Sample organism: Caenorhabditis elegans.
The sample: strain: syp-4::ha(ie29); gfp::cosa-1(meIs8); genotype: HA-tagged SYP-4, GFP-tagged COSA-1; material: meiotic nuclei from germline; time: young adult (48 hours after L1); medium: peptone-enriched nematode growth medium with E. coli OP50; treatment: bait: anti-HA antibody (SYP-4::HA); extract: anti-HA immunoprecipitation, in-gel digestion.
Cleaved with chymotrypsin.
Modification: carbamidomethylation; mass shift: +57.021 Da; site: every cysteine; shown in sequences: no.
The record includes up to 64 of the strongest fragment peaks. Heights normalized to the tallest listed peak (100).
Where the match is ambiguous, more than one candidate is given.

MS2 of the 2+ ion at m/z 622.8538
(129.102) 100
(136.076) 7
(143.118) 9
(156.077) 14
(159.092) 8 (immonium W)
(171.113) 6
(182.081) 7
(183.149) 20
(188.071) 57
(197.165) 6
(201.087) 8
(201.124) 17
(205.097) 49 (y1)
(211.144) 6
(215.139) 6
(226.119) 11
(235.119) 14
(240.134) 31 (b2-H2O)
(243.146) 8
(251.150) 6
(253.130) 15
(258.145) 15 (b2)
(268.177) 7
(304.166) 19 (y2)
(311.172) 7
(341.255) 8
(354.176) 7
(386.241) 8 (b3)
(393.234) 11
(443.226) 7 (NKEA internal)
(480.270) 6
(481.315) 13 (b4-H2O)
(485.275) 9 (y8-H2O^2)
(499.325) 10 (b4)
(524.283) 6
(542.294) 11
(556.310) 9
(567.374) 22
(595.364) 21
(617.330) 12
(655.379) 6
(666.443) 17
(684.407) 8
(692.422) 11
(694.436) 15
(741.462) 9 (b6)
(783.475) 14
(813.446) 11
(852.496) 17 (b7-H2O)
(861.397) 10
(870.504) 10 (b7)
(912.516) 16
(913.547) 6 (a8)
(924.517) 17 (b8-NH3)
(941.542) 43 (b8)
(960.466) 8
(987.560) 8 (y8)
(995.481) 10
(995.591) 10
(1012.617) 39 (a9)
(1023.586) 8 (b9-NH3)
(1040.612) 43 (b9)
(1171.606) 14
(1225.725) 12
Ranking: {"KEKINKEAVW": 0.99}
Calculated monoisotopic mass: 1243.6925 Da
Mass error: +0.5 ppm
Bond coverage: 7 of 9
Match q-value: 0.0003
Observed mass: 1243.693 Da